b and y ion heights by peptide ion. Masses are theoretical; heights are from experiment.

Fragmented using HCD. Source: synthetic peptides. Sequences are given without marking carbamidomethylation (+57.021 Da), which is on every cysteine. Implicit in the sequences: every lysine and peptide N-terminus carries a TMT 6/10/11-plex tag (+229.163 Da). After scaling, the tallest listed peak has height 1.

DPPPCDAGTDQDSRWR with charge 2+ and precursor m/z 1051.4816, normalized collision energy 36
879.387 (1.000)(y15 2+) 345.197 (0.370)(b1) 830.860 (0.270)(y14 2+) 604.331 (0.180)(y4) 782.334 (0.130)(y13 2+)
847.417 (0.100)(y6) 871.386 (0.090)(b14 2+) 1191.550 (0.070)(y10) 442.250 (0.060)(b2) 596.279 (0.060)(y10 2+)
175.119 (0.040)(y1) 361.198 (0.040)(y2)

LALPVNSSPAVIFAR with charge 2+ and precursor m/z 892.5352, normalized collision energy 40
414.291 (1.000)(b2) 343.254 (0.670)(b1) 527.375 (0.400)(b3) 1257.695 (0.360)(y12) 175.119 (0.190)(y1)
773.467 (0.120)(y7) 723.497 (0.080)(b5) 1441.816 (0.080)(y14) 1061.574 (0.070)(y10) 947.531 (0.060)(y9)
393.224 (0.050)(y3) 506.309 (0.050)(y4) 860.499 (0.050)(y8) 1370.779 (0.050)(y13) 837.540 (0.040)(b6)
1011.604 (0.040)(b8) 1160.642 (0.040)(y11) 246.156 (0.030)(y2) 605.377 (0.020)(y5) 624.428 (0.020)(b4)
924.572 (0.020)(b7) 676.414 (0.010)(y6) 1179.693 (0.010)(b10)

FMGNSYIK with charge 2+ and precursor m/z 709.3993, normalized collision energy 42
376.276 (1.000)(y1) 377.239 (1.000)(b1) 489.360 (0.360)(y2) 766.376 (0.320)(b5) 508.279 (0.290)(b2)
679.344 (0.270)(b4) 565.301 (0.170)(b3) 929.439 (0.170)(b6) 652.423 (0.150)(y3) 910.520 (0.120)(y6)
1042.523 (0.100)(b7) 1041.560 (0.090)(y7) 853.498 (0.040)(y5)